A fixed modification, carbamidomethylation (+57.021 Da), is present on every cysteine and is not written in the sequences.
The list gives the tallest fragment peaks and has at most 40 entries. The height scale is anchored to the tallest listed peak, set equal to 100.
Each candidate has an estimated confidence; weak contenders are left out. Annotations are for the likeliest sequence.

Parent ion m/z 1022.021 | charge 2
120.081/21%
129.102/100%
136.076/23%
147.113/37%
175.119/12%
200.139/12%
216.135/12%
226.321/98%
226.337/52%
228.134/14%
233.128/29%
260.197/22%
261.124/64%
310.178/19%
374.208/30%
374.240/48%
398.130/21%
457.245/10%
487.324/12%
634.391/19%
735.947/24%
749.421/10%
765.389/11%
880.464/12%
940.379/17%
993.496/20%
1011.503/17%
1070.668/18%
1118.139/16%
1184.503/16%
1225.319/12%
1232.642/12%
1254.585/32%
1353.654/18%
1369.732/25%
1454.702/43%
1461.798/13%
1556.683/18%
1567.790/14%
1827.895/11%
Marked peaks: y1 +K 147.113; y2 +L 260.197; y3 +N 374.240; y4 +I 487.324; y5 +F 634.391; y6 +D 749.421; y7 +M 880.464; y8 +M 1011.503; y10 +DQ 1254.585; y11 +V 1353.654; y12 +T 1454.702; y13 +L 1567.790; y15 +PY 1827.895; b2 +SK 216.135; y1-H2O 129.102; y8-H2O 993.496; int. PYL 374.208; imm F 120.081; imm Y 136.076
Top hit: SKPYLTVDQMMDFINLK
Conf.: 0.99
Explained intensity: 49%; Bonds covered: 13 of 16; Source protein: 1-phosphatidylinositol 4,5-bisphosphate phosphodiesterase beta-1 (Plcb1, P10687); Position in protein: 236-252; Observed mass: 2042.027 Da

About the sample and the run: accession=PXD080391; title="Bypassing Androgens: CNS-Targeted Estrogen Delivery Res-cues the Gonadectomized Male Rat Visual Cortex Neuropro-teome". Species of origin: Rattus norvegicus. Visual cortex homogenized in 8 M urea, reduced, alkylated, trypsin digested, C18 cleanup; nanoLC on PepMap Neo C18 with Orbitrap Exploris 480, positive mode, DDA (90 min gradient) and DIA (60 min, variable 8 m/z windows). The sample: strain: Brown Norway; material: visual cortex; treatment: orchiectomy. The proteins underwent trypsin digestion. Spectra were acquired on Orbitrap Exploris 480.